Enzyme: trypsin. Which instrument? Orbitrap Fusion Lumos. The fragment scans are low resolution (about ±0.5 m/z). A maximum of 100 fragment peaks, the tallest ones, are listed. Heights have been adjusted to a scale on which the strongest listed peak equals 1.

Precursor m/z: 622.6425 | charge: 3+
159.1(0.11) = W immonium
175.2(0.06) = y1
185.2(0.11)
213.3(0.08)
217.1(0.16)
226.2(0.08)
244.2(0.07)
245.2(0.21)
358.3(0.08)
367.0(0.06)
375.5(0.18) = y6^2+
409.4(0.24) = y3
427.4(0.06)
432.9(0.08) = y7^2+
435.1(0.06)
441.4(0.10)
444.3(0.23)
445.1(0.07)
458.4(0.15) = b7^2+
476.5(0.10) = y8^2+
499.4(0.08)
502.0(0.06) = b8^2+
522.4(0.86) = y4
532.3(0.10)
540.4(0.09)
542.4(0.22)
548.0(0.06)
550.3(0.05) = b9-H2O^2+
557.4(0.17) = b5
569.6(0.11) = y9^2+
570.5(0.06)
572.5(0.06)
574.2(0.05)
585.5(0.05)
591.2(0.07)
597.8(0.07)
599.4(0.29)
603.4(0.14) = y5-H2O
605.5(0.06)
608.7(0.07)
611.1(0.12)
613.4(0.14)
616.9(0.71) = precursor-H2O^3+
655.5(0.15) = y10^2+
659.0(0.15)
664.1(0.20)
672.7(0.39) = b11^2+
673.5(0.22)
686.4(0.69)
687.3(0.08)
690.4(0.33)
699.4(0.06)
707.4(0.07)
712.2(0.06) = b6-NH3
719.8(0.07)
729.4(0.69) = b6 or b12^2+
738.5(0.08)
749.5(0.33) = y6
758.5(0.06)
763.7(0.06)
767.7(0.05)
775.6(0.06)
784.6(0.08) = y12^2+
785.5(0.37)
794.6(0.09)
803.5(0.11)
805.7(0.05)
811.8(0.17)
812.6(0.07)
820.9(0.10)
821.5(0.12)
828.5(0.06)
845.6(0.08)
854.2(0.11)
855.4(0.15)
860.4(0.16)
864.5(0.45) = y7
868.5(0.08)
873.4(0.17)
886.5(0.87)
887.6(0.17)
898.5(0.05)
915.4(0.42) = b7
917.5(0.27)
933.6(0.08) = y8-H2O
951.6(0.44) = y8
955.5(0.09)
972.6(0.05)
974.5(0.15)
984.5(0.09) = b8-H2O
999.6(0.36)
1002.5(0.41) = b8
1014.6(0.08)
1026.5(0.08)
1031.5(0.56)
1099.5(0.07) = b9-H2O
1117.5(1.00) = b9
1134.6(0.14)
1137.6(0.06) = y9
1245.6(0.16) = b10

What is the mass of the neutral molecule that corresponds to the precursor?
M = (m/z − 1.00728) × 3 = 1864.906 Da.

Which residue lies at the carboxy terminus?
Arginine (R)

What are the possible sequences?
* AAREED(cam)WSDKVLSFR - 0.90